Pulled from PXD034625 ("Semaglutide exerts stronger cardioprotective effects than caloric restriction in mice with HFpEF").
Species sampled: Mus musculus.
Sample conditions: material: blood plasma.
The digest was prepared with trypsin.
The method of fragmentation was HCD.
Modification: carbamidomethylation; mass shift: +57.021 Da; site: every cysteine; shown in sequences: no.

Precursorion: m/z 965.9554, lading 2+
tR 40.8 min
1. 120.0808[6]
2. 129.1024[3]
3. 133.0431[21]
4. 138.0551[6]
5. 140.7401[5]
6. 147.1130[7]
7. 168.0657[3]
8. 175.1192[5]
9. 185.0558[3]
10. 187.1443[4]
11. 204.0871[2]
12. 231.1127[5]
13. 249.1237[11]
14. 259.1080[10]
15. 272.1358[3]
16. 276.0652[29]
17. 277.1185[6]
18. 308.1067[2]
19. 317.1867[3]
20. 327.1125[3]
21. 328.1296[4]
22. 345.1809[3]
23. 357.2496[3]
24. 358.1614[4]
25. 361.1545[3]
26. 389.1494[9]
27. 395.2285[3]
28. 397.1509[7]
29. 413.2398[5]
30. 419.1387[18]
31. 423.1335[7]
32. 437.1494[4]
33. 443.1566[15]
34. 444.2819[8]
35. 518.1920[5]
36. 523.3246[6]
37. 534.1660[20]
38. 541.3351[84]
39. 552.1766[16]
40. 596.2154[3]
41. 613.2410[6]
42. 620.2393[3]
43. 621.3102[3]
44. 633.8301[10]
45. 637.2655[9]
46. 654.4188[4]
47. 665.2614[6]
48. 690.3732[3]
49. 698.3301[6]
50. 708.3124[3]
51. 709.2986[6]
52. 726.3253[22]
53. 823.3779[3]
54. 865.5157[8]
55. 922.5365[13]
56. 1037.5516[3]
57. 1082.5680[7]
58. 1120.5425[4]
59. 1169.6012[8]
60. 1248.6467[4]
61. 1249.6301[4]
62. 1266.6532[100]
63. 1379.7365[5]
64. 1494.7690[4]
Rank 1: EFCDLPSCGPNLPPTVK
Chance of being right: 0.99
Monoisotopic mass: 1929.8965 Da
Intensity explained: 76%
Bond coverage: 12 of 16
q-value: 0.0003
Protein match: Hepatocyte growth factor-like protein (Mst1, P26928)
Protein positions: 261-277
Residues the ladder does not order: E1-F2, P10-N11, P14-V16
Explained peaks: imm. F at 120.0808; y1-H2O at 129.1024; imm. C(cam) at 133.0431; y1 at 147.1130; a2 at 249.1237; b2-H2O at 259.1080; CD internal at 276.0652; b2 at 277.1185; FC internal at 308.1067; CDL internal at 389.1494; PPTV internal at 395.2285; b3-H2O at 419.1387; FCD internal at 423.1335; b3 at 437.1494; y4 at 444.2819; y5-H2O at 523.3246; b4-H2O at 534.1660; y5 at 541.3351; b4 at 552.1766; PSCGPN internal at 613.2410; y12(2+) at 633.8301; a5 at 637.2655; y6 at 654.4188; b5 at 665.2614; y13(2+) at 690.3732; y8 at 865.5157; y9 at 922.5365; y10 at 1082.5680; y11 at 1169.6012; y12-H2O at 1248.6467; y12-NH3 at 1249.6301; y12 at 1266.6532; y13 at 1379.7365; y14 at 1494.7690